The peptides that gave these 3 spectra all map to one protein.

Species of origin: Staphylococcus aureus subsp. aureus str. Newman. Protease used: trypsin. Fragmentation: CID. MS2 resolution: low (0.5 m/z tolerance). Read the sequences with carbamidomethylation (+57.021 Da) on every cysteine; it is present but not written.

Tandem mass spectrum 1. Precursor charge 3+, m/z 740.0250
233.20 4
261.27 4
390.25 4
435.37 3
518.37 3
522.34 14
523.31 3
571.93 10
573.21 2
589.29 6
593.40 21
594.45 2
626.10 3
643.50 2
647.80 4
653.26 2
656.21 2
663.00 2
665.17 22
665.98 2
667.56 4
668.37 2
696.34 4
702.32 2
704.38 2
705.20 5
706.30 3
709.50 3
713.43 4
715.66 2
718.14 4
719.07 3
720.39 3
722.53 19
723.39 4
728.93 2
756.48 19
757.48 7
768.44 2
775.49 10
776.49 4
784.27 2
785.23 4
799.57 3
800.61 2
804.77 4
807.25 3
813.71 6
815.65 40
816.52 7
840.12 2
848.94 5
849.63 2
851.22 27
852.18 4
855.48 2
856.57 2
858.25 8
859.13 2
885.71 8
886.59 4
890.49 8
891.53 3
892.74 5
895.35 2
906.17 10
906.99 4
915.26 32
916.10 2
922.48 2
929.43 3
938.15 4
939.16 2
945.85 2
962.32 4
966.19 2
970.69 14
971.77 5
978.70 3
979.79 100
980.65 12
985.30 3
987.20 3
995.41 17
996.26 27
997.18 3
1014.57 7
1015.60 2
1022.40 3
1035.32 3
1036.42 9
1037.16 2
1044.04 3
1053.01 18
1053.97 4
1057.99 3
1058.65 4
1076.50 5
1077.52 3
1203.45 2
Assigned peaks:
- 435.37: y3
- 522.34: y4
- 593.40: y5
- 756.48: y6
- 1014.57: y8
- 571.93: y9 2+
- 665.17: y10 2+
- 722.53: y11 2+
- 815.65: y12 2+
- 851.22: y13 2+
- 915.26: y14 2+
- 979.79: y15 2+
- 1036.42: y16 2+
- 261.27: b2
- 390.25: b3
- 518.37: b4
- 589.29: b5
- 775.49: b6
- 890.49: b7
- 1076.50: b8
- 848.94: b13 2+
- 906.17: y14-H2O 2+
- 970.69: y15-H2O 2+
- 233.20: a2
- 523.31: y4 13C
- 594.45: y5 13C
- 776.49: b6 13C
- 891.53: b7 13C
- 1015.60: y8 13C
- 1077.52: b8 13C
Putative peptide: FLEQAWDWKEEYASFIR
Probability: 99%

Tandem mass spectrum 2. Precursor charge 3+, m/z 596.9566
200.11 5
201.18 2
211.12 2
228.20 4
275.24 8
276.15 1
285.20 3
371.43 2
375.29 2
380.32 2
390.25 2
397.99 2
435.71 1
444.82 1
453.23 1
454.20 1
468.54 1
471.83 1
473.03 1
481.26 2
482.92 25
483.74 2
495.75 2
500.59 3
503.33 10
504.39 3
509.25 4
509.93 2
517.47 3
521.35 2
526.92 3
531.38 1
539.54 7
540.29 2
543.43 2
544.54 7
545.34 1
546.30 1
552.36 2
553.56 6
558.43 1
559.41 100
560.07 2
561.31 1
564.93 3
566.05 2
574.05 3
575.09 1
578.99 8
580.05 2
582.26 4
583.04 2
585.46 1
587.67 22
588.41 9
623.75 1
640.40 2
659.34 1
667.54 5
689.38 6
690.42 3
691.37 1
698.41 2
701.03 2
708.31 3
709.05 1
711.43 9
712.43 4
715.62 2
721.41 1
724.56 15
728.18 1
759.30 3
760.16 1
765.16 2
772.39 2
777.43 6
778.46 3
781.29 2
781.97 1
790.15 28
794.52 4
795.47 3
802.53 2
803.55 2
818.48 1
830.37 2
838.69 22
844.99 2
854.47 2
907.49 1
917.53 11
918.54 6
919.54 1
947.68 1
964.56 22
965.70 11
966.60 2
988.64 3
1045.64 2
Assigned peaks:
- 503.33: y4
- 759.30: y6
- 509.25: y8 2+
- 667.54: y11 2+
- 724.56: y12 2+
- 790.15: y13 2+
- 838.69: y14 2+
- 559.41: y14 3+
- 772.39: b7
- 504.39: y4 13C
- 760.16: y6 13C
Putative peptide: IPMNSNDEEQKQVTR
Probability: 99%

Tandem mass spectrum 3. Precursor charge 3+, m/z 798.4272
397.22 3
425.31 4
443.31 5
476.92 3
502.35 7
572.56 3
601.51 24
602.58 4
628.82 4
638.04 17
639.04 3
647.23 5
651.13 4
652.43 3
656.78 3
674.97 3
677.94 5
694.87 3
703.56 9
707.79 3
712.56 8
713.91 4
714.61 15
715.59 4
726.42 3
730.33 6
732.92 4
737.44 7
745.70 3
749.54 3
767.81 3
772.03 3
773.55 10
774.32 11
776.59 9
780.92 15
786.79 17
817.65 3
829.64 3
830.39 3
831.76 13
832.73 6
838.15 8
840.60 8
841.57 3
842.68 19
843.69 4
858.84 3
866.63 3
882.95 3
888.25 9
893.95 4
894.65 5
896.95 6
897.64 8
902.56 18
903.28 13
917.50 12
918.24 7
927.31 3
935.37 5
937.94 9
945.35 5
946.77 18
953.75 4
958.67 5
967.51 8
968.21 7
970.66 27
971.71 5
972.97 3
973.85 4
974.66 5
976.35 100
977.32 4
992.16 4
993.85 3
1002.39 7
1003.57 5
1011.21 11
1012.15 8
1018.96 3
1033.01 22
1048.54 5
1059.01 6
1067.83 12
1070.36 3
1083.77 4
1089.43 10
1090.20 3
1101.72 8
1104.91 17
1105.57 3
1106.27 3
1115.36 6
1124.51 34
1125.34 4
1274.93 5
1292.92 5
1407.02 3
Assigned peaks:
- 502.35: y4
- 601.51: y5
- 714.61: y6
- 842.68: y7
- 970.66: y8
- 1101.72: y9
- 773.55: y13 2+
- 838.15: y14 2+
- 902.56: y15 2+
- 976.35: y16 2+
- 1033.01: y17 2+
- 1089.43: y18 2+
- 443.31: b4
- 712.56: b12 2+
- 776.59: b13 2+
- 840.60: b14 2+
- 946.77: b16 2+
- 1011.21: b17 2+
- 1067.83: b18 2+
- 1124.51: b19 2+
- 1083.77: y9-H2O
- 917.50: b8-H2O
- 638.04: b11-H2O 2+
- 703.56: b12-H2O 2+
- 831.76: b14-H2O 2+
- 888.25: b15-H2O 2+
- 602.58: y5 13C
- 715.59: y6 13C
- 843.69: y7 13C
- 971.71: y8 13C
Putative peptide: ESLIFEESKQTMQQLVEIIK
Probability: 99%

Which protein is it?
Valine--tRNA ligase (valS, A6QHJ8).

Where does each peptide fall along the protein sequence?
FLEQAWDWKEEYASFIR (111-127), IPMNSNDEEQKQVTR (652-666), ESLIFEESKQTMQQLVEIIK (712-731).

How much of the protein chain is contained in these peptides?
They cover 6% of the protein, 52 of its 876 residues.